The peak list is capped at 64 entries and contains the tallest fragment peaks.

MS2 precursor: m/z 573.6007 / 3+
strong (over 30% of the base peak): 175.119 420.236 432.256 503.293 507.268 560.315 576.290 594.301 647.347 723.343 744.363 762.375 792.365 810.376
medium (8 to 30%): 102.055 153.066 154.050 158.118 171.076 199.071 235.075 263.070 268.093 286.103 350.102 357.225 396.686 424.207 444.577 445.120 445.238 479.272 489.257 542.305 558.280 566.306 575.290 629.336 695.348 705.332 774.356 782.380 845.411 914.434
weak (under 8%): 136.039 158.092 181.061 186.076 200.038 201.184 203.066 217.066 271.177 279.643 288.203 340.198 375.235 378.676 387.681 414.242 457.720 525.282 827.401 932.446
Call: [iTRAQ8plex]-DSSESM[Oxidation]DSGAGSIR [confident, 99%]
Molecular formula: C59[13C]7H111N20[15N]O30S; Monoisotopic mass: 1717.7732 Da; Precursor mass error: +4.1 ppm; Matched intensity: 80%; Bond coverage: 13 of 13; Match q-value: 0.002; Measured neutral mass: 1717.780 Da
Fragment assignments: imm. E (102.055), y1-NH3 (158.092), y1 (175.119), int DS (203.066), int SM[Oxidation]-H2O (217.066), int SM[Oxidation] (235.075), int M[Oxidation]D (263.070), y2-NH3 (271.177), y2 (288.203), int SM[Oxidation]D (350.102), y3-H2O (357.225), y3 (375.235), y4-H2O (414.242), b1 (420.236), y4 (432.256), a2 (479.272), b2-H2O (489.257), y5 (503.293), b2 (507.268), y6-H2O (542.305), y6 (560.315), a3 (566.306), b3-H2O (576.290), b3 (594.301), y7-H2O (629.336), y7 (647.347), a4 (695.348), b4-H2O (705.332), b4 (723.343), y8-H2O (744.363), y8 (762.375), a5 (782.380), b5-H2O (792.365), b5 (810.376), y9-CH4SO (845.411), y10-CH4SO (932.446)

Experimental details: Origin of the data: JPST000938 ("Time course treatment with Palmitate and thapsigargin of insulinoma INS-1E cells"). Organism(s): Rattus rattus. Conditions of this sample: material: INS-1E insulinoma cells; strain: INS-1E. The digest was prepared with trypsin. The instrument was LTQ Orbitrap Velos, and the fragmentation method was HCD.